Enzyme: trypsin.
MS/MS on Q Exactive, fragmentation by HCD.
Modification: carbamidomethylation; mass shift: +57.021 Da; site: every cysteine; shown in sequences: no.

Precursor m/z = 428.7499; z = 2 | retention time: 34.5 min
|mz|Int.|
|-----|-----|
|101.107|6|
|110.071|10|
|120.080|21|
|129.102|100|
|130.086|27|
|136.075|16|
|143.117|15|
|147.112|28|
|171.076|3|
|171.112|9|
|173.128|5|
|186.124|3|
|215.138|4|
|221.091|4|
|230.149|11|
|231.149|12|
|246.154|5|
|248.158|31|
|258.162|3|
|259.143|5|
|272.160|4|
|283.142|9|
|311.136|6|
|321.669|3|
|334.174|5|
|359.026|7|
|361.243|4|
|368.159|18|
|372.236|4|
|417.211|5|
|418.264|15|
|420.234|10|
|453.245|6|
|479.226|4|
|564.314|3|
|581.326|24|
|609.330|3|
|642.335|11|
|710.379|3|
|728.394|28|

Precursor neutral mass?
From (m/z − 1.00728) × 2 we get 855.485 Da.

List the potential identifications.
KFYGLTK (high)

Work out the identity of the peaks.
a1 101.107, imm. F 120.080, y1-H2O 129.102, y1-NH3 130.086, imm. Y 136.075, GL-CO internal 143.117, y1 147.112, GL internal 171.112, LT internal 215.138, YG internal 221.091, y2-H2O 230.149, y2 248.158, b2-H2O 258.162, b2-NH3 259.143, GLT internal 272.160, FY-CO internal 283.142, FY internal 311.136, YGL internal 334.174, y3 361.243, FYG internal 368.159, y4 418.264, parent-NH3++ 420.234, b4-NH3 479.226, y5 581.326, b5 609.330, b6 710.379, y6 728.394

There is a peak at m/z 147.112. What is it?
Peak m/z 147.112 -> y1: the last residue (K), charge 1+.

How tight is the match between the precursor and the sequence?
By calculation the m/z is 428.7500, which means an error of -0.2 ppm.